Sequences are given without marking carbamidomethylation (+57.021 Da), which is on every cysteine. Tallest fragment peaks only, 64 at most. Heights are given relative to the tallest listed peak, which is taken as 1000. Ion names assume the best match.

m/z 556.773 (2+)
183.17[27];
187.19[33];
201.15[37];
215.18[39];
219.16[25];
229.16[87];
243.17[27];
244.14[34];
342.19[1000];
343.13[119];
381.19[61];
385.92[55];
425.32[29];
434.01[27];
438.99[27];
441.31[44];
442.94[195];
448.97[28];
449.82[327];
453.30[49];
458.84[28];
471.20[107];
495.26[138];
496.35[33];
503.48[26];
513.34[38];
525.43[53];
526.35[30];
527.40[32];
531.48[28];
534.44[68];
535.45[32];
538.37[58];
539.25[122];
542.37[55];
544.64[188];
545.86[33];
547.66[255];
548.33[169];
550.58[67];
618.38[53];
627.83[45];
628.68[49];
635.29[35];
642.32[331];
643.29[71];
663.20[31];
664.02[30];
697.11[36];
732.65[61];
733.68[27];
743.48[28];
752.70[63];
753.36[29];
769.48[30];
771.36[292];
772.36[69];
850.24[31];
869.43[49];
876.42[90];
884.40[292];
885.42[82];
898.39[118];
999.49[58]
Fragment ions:
244.14 y2
381.19 y3
495.26 y4
642.32 y5
771.36 y6
884.40 y7
442.94 y7^2
999.49 y8
229.16 b2
342.19 b3
471.20 b4
618.38 b5
869.43 b7
753.36 y6-H2O
453.30 b4-H2O
201.15 a2
547.66 p-H2O^2
496.35 y4+i
643.29 y5+i
772.36 y6+i
885.42 y7+i
Likeliest peptide: IDLEFNHPQ
Match probability: 99%
Calculated mass: 1111.5298 Da
Explained intensity: 57%
Bonds covered: 7 of 8
Source protein: Klotho (KL, Q9UEF7)
Precursor neutral mass: 1111.531 Da
Residues whose order the peaks leave open: P8-Q9

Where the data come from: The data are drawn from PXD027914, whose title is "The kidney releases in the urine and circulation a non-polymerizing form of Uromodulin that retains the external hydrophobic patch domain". Taxon: Homo sapiens. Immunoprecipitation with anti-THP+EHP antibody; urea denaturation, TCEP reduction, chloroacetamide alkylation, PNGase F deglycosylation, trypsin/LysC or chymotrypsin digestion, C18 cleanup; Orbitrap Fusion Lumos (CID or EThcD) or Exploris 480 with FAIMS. Sample details: method: Orbitrap Fusion Lumos, chymotrypsin digest, CID. Peptides were generated by digestion with chymotrypsin. Dissociation method: CID. MS2 resolution: low (0.5 m/z tolerance).